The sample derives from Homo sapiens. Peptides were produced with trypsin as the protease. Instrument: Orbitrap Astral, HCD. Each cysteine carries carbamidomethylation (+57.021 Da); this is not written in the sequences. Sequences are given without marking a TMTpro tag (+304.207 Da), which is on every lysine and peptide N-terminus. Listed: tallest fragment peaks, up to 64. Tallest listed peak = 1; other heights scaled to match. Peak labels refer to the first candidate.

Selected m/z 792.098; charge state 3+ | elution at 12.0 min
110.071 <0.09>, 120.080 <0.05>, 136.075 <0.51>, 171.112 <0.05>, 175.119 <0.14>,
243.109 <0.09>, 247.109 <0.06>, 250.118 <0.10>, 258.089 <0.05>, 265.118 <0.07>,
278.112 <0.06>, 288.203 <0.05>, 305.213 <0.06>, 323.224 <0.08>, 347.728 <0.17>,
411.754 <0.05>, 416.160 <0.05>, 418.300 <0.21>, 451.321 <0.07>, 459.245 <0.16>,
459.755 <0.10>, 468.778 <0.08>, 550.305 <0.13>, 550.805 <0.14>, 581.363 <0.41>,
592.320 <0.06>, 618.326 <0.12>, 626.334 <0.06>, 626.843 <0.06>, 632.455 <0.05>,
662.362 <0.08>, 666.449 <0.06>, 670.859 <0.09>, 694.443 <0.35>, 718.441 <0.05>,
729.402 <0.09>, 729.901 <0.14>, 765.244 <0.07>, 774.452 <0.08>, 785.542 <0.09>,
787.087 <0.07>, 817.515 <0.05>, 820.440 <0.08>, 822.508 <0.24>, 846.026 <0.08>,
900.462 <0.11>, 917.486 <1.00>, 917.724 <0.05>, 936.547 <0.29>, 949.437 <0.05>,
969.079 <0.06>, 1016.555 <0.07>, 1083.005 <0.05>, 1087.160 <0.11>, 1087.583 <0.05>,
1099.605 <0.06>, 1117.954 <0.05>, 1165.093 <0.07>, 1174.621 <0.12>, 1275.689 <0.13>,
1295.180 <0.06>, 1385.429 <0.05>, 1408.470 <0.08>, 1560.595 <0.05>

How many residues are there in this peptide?
18 residues.

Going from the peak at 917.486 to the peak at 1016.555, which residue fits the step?
That is a gap of 99.069, so it matches valine (V) (residue mass 99.068).

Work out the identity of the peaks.
175.119: y1, 288.203: y2, 662.362: y5, 820.440: y7, 917.486: y8, 459.245: y8++, 1016.555: y9, 1087.583: y10, 1174.621: y11, 1275.689: y12, 418.300: b1, 581.363: b2, 694.443: b3, 822.508: b4, 936.547: b5, 1099.605: b6, 900.462: y8-NH3, 666.449: a3, 171.112: internal AV, 243.109: internal QN, 247.109: internal YT-H2O, 250.118: internal NY-CO, 265.118: internal YT, 278.112: internal NY, 416.160: internal PGTC, 136.075: immonium Y, 305.213: whole tag

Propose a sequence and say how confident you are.
LYIQNYTSAVPGTCLTIR - 99%